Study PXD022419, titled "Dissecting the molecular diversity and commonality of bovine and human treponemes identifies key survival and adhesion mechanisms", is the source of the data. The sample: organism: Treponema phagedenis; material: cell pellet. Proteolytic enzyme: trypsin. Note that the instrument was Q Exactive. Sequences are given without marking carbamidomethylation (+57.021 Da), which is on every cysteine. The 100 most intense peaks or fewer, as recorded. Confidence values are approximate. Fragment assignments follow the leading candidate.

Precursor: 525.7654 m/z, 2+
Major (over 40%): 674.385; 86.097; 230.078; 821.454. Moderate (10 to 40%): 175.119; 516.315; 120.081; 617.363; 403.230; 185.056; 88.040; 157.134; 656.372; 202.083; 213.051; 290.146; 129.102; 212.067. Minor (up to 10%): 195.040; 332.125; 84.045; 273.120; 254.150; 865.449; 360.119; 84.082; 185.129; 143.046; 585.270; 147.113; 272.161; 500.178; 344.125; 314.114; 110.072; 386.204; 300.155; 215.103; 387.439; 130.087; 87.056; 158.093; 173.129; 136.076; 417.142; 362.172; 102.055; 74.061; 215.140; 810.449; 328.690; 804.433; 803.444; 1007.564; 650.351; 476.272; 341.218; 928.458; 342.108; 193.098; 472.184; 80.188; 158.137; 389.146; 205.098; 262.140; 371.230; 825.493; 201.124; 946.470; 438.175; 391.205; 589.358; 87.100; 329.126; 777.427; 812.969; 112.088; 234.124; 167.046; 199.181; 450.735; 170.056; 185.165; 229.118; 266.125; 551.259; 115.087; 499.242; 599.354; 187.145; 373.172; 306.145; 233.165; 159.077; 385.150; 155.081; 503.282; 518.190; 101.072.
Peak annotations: 74.061 immonium T, 86.097 immonium L/I, 87.056 immonium N, 87.100 immonium L/I isotope, 88.040 a1, 112.088 immonium R-NH3, 120.081 immonium F, 158.093 y1-NH3, 159.077 internal GT, 175.119 y1, 187.145 internal TL-CO, 201.124 internal ID-CO, 202.083 a2, 205.098 internal FG, 212.067 b2-H2O, 213.051 b2-NH3, 215.140 internal TL, 229.118 internal ID, 230.078 b2, 254.150 internal GTL-H2O, 272.161 internal GTL, 273.120 y2-NH3, 290.146 y2, 306.145 internal FGT, 328.690 y6-H2O++, 360.119 b3-NH3, 386.204 y3-NH3, 403.230 y3, 417.142 b4-NH3, 516.315 y4, 518.190 b5-NH3, 599.354 y5-H2O, 617.363 y5, 656.372 y6-H2O, 674.385 y6, 803.444 y7-H2O, 804.433 y7-NH3, 821.454 y7
First choice: DNFGTLIDR - 0.99
PTMs: none | Elemental formula: C45H71N13O16 | Precursor error: +2.0 ppm | Intensity explained: 73% | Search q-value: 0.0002 | From protein: Efflux RND transporter periplasmic adaptor subunit (FUT82_12195, A0A0B7GRZ7) | Location: 172-180 | Observed mass: 1049.516 Da